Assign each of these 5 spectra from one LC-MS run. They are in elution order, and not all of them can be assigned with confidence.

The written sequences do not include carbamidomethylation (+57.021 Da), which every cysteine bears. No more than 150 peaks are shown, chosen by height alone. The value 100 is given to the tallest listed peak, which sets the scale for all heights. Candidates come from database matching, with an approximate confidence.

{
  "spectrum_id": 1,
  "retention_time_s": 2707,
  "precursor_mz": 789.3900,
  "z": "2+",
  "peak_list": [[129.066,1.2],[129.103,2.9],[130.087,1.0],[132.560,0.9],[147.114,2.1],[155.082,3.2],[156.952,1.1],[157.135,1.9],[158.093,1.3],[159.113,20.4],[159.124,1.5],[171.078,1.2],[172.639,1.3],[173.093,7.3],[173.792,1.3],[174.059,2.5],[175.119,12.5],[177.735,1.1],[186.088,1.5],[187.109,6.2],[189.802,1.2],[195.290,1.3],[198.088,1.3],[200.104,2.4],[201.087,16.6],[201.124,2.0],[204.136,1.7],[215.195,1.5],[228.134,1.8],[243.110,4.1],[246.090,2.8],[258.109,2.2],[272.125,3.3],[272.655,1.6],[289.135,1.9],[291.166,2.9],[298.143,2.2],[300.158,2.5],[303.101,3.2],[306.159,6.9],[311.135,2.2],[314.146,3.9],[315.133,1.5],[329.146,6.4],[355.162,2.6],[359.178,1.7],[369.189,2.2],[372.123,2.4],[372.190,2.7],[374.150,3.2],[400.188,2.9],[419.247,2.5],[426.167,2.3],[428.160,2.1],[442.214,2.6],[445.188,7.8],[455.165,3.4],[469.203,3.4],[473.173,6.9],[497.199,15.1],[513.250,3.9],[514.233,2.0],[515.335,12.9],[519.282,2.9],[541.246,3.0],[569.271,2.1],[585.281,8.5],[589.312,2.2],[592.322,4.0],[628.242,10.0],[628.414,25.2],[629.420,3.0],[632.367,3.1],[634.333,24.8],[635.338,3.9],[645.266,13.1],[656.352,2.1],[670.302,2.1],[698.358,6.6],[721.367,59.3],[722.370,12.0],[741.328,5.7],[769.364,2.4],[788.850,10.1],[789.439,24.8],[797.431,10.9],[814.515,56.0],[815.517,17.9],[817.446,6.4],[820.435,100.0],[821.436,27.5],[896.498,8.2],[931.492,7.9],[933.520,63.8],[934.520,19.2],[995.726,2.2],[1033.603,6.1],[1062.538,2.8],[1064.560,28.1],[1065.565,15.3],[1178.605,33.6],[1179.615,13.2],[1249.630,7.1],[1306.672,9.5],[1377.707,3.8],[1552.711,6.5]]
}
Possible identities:
#1 AEAGANMIVSGSAIMR, 99%
Calculated mass: 1576.7701 Da
Precursor error: -3.0 ppm
Protein's organism: Homo sapiens
Marked peaks:
820.435,y8
933.520,y9
721.367,y7
1178.605,y11
1064.560,y10
821.436,y8+i
634.333,y6
159.113,internal VS-CO
934.520,y9+i
201.087,b2
1065.565,y10+i
497.199,b6-NH3
1179.615,y11+i
645.266,b7
175.119,y1
722.370,y7+i
628.242,b7-NH3
1306.672,y13
173.093,a2
1249.630,y12
306.159,y2
329.146,b4
187.109,internal VS
741.328,b8-NH3
243.110,internal GAN
635.338,y6+i
314.146,internal AGAN
1377.707,y14
272.125,b3
374.150,internal GANM
400.188,b5
246.090,internal NM
372.190,a5
419.247,y3
200.104,internal AGA
311.135,b4-H2O
258.109,internal EAG
514.233,b6
289.135,y2-NH3
359.178,internal NMI
186.088,internal AN
158.093,y1-NH3
129.066,internal AG

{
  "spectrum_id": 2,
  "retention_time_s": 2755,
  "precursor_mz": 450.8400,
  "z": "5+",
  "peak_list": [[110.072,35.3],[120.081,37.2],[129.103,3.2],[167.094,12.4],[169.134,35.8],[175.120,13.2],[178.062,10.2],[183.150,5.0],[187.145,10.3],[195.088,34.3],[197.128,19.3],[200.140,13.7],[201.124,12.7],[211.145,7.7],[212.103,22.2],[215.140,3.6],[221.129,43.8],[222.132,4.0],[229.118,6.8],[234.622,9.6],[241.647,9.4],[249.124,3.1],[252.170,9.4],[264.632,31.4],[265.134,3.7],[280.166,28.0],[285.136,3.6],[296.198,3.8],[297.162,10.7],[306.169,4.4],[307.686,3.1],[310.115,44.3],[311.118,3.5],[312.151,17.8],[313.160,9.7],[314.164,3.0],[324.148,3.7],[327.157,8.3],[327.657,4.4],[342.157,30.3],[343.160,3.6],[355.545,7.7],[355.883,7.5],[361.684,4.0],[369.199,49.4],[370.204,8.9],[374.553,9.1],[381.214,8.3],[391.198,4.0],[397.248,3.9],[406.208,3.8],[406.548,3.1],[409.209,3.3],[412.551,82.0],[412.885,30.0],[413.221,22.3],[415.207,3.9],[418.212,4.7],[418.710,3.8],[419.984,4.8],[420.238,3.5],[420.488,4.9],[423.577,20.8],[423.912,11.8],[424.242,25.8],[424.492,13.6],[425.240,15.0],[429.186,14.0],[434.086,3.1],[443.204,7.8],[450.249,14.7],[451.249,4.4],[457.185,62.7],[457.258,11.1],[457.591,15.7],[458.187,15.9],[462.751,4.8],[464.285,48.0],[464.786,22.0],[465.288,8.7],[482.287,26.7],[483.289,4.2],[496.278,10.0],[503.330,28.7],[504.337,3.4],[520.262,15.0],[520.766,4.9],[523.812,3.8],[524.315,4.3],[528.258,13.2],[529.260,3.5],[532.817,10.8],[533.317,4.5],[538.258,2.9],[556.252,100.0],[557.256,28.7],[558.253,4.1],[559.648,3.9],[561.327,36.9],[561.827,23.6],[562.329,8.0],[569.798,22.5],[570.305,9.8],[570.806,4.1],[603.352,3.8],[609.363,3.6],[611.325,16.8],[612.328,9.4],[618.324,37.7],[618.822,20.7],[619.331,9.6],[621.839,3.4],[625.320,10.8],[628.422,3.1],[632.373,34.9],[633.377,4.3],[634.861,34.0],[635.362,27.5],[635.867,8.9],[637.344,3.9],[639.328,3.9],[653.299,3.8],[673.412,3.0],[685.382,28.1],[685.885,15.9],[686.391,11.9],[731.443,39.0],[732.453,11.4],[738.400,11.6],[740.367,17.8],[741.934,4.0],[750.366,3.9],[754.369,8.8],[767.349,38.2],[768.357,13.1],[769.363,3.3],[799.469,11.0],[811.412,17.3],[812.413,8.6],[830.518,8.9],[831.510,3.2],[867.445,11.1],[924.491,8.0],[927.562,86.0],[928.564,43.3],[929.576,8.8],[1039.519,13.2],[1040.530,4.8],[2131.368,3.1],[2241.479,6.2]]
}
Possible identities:
#1 DGHFVPNITFGHPVVESLRK via the M+1 peak, 50%
#2 DGHFVPN[Deamidated]ITFGHPVVESLRK, 40%
Marked peaks, taking the likeliest candidate:
556.252,b5
927.562,y8
457.185,b4
464.285,y8^2
310.115,b3
221.129,internal TF-CO
928.564,y8+i
731.443,y6
767.349,b7
120.081,F immonium
561.327,y10^2
169.134,internal VP-CO
110.072,H immonium
632.373,y5
195.088,internal GH
634.861,y11^2
342.157,internal GHF
557.256,b5+i
503.330,y4
685.382,y12^2
635.362,y11^2+i
561.827,y10^2+i
212.103,internal PN
464.786,y8^2+i
423.577,y11^3
197.128,internal VP
458.187,b4+i
685.885,y12^2+i
457.591,y12^3+i
425.240,internal PVVE
429.186,a4
200.140,y3-NH3^2
528.258,a5
768.357,b7+i
201.124,internal SL
167.094,internal GH-CO
686.391,y12^2+2i
423.912,y11^3+i
732.453,y6+i
457.258,y12^3
532.817,y9^2
187.145,internal IT-CO
252.170,y4^2
374.553,y10^3
635.867,y11^2+2i
830.518,y7
929.576,y8+2i
465.288,y8^2+2i
327.157,b6^2
562.329,y10^2+2i
443.204,internal TFGH
355.545,y9^3
355.883,y9^3+i
229.118,internal VE
533.317,y9^2+i
327.657,b6^2+i
524.315,y9-H2O^2+i
633.377,y5+i
741.934,y13^2
222.132,internal TF-CO+i
653.299,b6
296.198,internal PVV
523.812,y9-H2O^2
343.160,internal GHF+i
215.140,internal IT
285.136,internal HF
529.260,a5+i
311.118,b3+i
504.337,y4+i
769.363,b7+2i
129.103,y1-H2O
249.124,internal TF
307.686,y5-H2O^2

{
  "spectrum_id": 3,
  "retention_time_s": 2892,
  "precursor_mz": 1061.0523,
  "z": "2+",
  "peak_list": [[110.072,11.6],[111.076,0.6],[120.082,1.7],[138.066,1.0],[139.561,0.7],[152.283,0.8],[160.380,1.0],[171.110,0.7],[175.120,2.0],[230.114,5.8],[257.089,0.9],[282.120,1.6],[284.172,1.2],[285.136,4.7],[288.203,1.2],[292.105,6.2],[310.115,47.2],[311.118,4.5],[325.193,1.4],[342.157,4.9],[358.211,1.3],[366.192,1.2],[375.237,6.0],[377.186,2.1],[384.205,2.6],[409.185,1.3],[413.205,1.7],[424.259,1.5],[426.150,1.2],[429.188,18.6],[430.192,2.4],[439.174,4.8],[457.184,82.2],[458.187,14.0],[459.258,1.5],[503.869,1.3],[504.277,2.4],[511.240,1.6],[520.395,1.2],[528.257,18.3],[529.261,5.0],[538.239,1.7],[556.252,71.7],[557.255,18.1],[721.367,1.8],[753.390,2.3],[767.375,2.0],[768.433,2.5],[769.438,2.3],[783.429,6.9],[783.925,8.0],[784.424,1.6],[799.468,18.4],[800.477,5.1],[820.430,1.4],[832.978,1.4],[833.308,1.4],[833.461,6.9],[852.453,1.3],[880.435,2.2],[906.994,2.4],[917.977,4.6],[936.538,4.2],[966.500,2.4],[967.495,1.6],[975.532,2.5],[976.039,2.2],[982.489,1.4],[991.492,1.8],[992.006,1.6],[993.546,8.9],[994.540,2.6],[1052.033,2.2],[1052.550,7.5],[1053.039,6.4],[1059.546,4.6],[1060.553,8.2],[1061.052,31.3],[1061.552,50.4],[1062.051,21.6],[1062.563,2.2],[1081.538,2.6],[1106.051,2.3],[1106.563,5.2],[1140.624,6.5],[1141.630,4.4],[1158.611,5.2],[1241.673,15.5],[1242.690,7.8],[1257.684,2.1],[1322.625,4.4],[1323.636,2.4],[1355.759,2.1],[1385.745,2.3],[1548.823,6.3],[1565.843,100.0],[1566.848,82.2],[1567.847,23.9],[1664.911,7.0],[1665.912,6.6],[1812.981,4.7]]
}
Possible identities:
#1 DGHFVPNITFGHPVVESLR, 99%
Calculated mass: 2120.0803 Da
Precursor error: +4.6 ppm
Marked peaks:
1565.843,y14
1566.848,y14+i
457.184,b4
556.252,b5
1061.552,precursor^2+i
310.115,b3
1061.052,precursor^2
1567.847,y14+2i
1062.051,precursor^2+2i
429.188,a4
799.468,y7
528.257,a5
557.255,b5+i
1241.673,y11
458.187,b4+i
110.072,H immonium
993.546,y9
783.925,y14^2+i
1052.550,precursor-NH3^2
1664.911,y15
783.429,y14^2
1665.912,y15+i
1140.624,y10
1548.823,y14-NH3
292.105,b3-H2O
375.237,y3
800.477,y7+i
529.261,a5+i
342.157,internal GHF
439.174,b4-H2O
285.136,internal HF
311.118,b3+i
1141.630,y10+i
1322.625,b12
936.538,y8
384.205,internal HFV
975.532,y9-H2O
430.192,a4+i
1323.636,b12+i
504.277,y4
966.500,y17-NH3^2
1052.033,precursor-H2O^2
880.435,b8
175.120,y1
120.082,F immonium
538.239,b5-H2O
282.120,a3
784.424,y14^2+2i
424.259,internal VPNI
358.211,y3-NH3
288.203,y2
111.076,H immonium+i

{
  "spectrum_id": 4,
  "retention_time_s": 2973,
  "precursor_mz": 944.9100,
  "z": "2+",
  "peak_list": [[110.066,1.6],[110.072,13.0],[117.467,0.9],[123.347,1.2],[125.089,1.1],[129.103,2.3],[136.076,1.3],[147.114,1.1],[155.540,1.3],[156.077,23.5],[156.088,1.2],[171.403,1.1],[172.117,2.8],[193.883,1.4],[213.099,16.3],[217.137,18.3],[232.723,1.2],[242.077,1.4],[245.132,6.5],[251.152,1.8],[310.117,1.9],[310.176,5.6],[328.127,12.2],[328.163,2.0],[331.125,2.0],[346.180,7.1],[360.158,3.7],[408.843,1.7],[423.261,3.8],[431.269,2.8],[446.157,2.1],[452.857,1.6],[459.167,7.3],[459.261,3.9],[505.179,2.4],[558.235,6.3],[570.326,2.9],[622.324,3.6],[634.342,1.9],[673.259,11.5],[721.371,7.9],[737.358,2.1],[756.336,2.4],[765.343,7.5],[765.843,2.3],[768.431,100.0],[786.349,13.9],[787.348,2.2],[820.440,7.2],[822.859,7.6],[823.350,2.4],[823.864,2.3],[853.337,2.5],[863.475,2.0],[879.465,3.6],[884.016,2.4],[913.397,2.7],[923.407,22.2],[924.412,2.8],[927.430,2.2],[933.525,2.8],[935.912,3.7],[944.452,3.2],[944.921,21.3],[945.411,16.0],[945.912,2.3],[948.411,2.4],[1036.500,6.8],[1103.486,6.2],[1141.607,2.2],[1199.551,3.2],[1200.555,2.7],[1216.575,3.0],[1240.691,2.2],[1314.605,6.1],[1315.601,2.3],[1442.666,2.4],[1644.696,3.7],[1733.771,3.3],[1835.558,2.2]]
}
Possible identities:
#1 MLDSGADYLHLDVMDGH, 99%
Calculated mass: 1887.8131 Da
Precursor error: -4.1 ppm
Marked peaks:
156.077,y1
923.407,y8
944.921,precursor^2
217.137,a2
213.099,y2
786.349,y7
110.072,H immonium
328.127,y3
673.259,y6
822.859,y15^2
765.343,y14^2
459.167,y4
1036.500,y9
245.132,b2
558.235,y5
1103.486,b10
1314.605,y11
1644.696,y15
935.912,precursor-H2O^2
360.158,b3
1733.771,b16
1199.551,y10
1216.575,b11
924.412,y8+i
1200.555,y10+i
853.337,b8
948.411,b9-H2O
1442.666,y13
756.336,y14-H2O^2
1315.601,y11+i
765.843,y14^2+i
787.348,y7+i
331.125,internal DSGA
310.117,y3-H2O
251.152,internal LH
136.076,Y immonium

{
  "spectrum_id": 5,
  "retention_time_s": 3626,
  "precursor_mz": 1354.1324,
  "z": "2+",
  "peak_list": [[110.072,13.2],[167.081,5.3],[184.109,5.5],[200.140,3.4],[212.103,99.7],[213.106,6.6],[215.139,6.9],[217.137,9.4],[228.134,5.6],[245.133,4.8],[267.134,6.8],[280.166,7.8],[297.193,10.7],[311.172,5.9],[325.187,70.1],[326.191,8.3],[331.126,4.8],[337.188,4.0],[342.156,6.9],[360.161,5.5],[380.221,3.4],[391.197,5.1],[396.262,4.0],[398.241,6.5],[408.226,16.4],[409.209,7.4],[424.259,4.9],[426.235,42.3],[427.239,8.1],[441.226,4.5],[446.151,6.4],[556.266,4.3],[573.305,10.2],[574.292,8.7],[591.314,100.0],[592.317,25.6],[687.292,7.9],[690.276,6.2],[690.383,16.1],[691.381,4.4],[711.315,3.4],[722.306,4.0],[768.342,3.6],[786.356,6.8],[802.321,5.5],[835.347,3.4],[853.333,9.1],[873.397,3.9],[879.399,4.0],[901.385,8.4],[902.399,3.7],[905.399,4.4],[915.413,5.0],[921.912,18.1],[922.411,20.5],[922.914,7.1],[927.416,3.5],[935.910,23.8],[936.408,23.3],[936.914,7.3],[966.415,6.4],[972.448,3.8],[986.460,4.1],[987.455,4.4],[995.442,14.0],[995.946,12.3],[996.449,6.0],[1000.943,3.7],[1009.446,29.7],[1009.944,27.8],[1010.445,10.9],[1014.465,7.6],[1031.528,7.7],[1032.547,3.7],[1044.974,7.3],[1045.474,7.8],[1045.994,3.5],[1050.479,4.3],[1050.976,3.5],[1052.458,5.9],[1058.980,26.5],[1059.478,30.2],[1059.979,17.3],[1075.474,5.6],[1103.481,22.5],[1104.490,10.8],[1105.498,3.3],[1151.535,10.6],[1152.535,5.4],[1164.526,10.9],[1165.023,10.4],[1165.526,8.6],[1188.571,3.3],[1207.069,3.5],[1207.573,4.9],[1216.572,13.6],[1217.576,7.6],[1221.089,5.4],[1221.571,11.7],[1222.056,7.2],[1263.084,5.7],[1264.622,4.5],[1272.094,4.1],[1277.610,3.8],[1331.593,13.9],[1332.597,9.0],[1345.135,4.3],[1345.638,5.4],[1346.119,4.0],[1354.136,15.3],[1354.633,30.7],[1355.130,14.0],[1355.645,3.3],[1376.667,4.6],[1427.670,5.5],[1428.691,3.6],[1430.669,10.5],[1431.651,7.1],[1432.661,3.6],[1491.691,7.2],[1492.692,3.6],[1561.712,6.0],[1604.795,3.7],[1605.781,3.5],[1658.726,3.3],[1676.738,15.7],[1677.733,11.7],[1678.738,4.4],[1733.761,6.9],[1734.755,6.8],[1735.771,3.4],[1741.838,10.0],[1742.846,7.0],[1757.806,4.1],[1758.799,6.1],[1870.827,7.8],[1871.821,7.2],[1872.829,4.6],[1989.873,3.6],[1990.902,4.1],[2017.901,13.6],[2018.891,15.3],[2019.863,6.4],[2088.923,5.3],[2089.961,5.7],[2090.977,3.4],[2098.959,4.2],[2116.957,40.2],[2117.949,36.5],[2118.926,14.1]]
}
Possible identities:
#1 MLDSGADYLHLDVMDGHFVPNITF, 99%
Calculated mass: 2706.2458 Da
Precursor error: +1.6 ppm
Marked peaks:
591.314,y5
212.103,internal PN
325.187,internal PNI
426.235,internal PNIT
2116.957,b19
2117.949,b19+i
1354.633,precursor^2+i
1059.478,b19^2+i
1009.446,b18^2
1009.944,b18^2+i
1058.980,b19^2
592.317,y5+i
935.910,b17^2
936.408,b17^2+i
1103.481,b10
1059.979,b19^2+2i
690.383,y6
1676.738,b15
1354.136,precursor^2
2018.891,b18+i
1355.130,precursor^2+2i
1331.593,b12
1216.572,b11
2017.901,b18
110.072,H immonium
1677.733,b15+i
1164.526,b21^2
1010.445,b18^2+2i
1104.490,b10+i
1430.669,b13
1165.023,b21^2+i
573.305,y5-H2O
1741.838,y15
217.137,a2
853.333,b8
1332.597,b12+i
574.292,y5-NH3
1165.526,b21^2+2i
326.191,internal PNI+i
427.239,internal PNIT+i
1870.827,b17
1031.528,y9
1217.576,b11+i
936.914,b17^2+2i
1871.821,b17+i
1491.691,y13
1742.846,y15+i
215.139,internal IT
1733.761,b16
342.156,internal GHF
1734.755,b16+i
267.134,y2
213.106,internal PN+i
966.415,b9
690.276,b7
1561.712,b14
311.172,internal VPN
1263.084,b23-NH3^2
228.134,internal NI
360.161,b3
184.109,internal PN-CO
1221.089,b22^2
1345.638,precursor-H2O^2+i
424.259,internal VPNI
245.133,b2
331.126,internal DSGA
1376.667,y12
1872.829,b17+2i
441.226,internal GHFV
1678.738,b15+2i
691.381,y6+i
1345.135,precursor-H2O^2
2098.959,b19-H2O
1277.610,y11
1604.795,y14
1492.692,y13+i
1735.771,b16+2i
200.140,internal NI-CO
380.221,y3
1105.498,b10+2i
1188.571,a11
1658.726,b15-H2O

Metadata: The sample derives from Homo sapiens. Note that fragmentation was by HCD.